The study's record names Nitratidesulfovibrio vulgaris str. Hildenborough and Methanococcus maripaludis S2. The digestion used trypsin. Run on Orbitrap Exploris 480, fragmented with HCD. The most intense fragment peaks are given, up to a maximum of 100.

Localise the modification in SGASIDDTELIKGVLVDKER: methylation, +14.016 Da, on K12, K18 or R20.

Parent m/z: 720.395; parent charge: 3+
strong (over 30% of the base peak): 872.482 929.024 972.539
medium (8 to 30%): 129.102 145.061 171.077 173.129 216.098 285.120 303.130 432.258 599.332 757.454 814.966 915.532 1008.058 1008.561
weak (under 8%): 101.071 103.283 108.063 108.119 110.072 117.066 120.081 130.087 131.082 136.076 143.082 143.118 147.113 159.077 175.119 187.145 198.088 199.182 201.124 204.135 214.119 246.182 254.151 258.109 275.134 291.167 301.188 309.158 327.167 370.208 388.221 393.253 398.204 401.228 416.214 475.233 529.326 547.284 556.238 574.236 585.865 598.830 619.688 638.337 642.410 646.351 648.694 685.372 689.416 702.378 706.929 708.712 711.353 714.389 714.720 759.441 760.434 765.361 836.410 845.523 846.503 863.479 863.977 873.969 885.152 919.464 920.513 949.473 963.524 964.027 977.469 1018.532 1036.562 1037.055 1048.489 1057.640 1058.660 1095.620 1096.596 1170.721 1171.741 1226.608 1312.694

It is K12, and not K18, that fits y3 at 432.258, y6 at 759.441 and y8 at 915.532. y3 at 432.258, y6 at 759.441 and y8 at 915.532 will fit K12 but will not fit R20. Site assignment: K12 (SGASIDDTELIK(me)GVLVDKER).

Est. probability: 90%
Fragment ions: 872.482 y15^2 | 972.539 y17^2 | 929.024 y16^2 | 145.061 b2 | 216.098 b3 | 814.966 y14^2 | 285.120 b4-H2O | 757.454 y13^2 | 1008.561 y18^2 iso1 | 303.130 b4 | 915.532 y8 | 432.258 y3 | 173.129 int. SI-CO | 1008.058 y18^2 | 1057.640 y9 | 398.204 b5-H2O | 863.977 y15-NH3^2 | 714.720 p-NH3^3 | 759.441 y6 | 117.066 a2 | 642.410 y11^2 | 175.119 y1 | 863.479 y15-H2O^2 | 964.027 y17-NH3^2 | 529.326 y9^2 | 706.929 y12^2 | 159.077 int. AS | 388.221 a5 | 201.124 int. SI | 714.389 p-H2O^3 | 1037.055 y19^2 iso1 | 275.134 a4 | 648.694 y17^3 | 1170.721 y10 | 963.524 y17-H2O^2 | 646.351 y5 | 547.284 y4 | 585.865 y10^2 | 1036.562 y19^2 | 920.513 y16-NH3^2 | 131.082 int. AS-CO | 198.088 b3-H2O | 416.214 b5